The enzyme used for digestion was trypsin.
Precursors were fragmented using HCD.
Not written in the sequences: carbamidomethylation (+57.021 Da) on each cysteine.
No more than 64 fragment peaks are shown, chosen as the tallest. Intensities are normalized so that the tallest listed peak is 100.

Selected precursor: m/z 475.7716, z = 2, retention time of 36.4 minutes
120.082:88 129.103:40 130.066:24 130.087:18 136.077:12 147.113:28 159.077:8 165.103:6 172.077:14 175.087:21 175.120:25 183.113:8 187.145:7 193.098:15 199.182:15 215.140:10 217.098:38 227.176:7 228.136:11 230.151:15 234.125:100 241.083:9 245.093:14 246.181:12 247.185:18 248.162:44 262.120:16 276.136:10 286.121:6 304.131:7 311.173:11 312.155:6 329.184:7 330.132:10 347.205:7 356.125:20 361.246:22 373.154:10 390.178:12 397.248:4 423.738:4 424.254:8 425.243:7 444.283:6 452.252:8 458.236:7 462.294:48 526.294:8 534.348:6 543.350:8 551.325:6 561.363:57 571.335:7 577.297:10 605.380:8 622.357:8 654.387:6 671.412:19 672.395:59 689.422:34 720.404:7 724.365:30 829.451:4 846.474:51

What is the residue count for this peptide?
Residues: 8.

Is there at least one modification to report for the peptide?
No reportable modification.

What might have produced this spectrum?
NFQVTLTK - almost certain, 99%

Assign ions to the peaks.
120.082	imm. F
129.103	y1-H2O
130.087	y1-NH3
147.113	y1
187.145	internal TL-CO
215.140	internal TL
228.136	internal QV
230.151	y2-H2O
234.125	a2
245.093	b2-NH3
248.162	y2
262.120	b2
276.136	internal FQ
311.173	internal QVT-H2O
329.184	internal QVT
361.246	y3
373.154	b3-NH3
390.178	b3
444.283	y4-H2O
462.294	y4
543.350	y5-H2O
561.363	y5
671.412	y6-H2O
672.395	y6-NH3
689.422	y6

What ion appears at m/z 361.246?
Identity of m/z 361.246: y3 - the last 3 residues (LTK), charge 1+.

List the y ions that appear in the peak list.
y1, y2, y3, y4, y5 and y6.